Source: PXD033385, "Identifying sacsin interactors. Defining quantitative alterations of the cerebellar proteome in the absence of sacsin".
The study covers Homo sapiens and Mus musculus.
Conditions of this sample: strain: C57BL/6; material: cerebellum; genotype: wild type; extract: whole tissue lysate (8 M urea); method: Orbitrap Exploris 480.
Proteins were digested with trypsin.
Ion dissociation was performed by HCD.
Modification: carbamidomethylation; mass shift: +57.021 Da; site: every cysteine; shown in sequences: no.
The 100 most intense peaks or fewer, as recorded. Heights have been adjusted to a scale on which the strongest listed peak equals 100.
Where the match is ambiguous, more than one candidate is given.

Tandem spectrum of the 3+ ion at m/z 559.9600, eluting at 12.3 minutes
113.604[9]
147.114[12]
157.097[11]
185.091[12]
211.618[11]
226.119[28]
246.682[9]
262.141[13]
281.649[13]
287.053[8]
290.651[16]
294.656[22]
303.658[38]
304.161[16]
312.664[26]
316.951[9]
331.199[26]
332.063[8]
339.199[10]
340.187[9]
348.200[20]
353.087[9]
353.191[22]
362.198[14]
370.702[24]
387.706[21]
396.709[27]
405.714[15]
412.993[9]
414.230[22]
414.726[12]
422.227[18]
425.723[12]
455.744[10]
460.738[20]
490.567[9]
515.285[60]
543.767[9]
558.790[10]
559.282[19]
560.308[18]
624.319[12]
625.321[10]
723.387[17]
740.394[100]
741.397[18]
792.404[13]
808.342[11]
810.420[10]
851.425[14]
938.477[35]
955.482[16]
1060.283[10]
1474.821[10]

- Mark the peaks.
  147.114 -> y1; 157.097 -> y3-H2O++; 185.091 -> internal-PS; 211.618 -> b4++; 226.119 -> internal-QP; 262.141 -> b5++; 303.658 -> b6-H2O++; 304.161 -> b6-H2O++ isotope; 312.664 -> b6++; 331.199 -> y3; 353.191 -> b7-H2O++; 362.198 -> b7++; 370.702 -> y7++; 396.709 -> b8-H2O++; 405.714 -> b8++; 422.227 -> b4; 425.723 -> y8-H2O++; 460.738 -> b9-H2O++; 515.285 -> y5; 624.319 -> b6; 723.387 -> b7; 740.394 -> y7; 741.397 -> y7 isotope; 792.404 -> b8-H2O; 810.420 -> b8; 851.425 -> y8-NH3; 938.477 -> b9; 955.482 -> y9

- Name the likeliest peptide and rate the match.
  1. RGAHTTVSQPQPSPSK (near certain, 99%)

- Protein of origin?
  NCK-interacting protein with SH3 domain (Nckipsd, Q9ESJ4, Mus musculus), residues 242 to 257.

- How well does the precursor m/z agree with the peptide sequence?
  A theoretical m/z of 559.9604 puts the error at -0.8 ppm.

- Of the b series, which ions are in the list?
  b4, b5, b6, b7, b8 and b9.

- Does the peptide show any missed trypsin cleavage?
  1: after R1.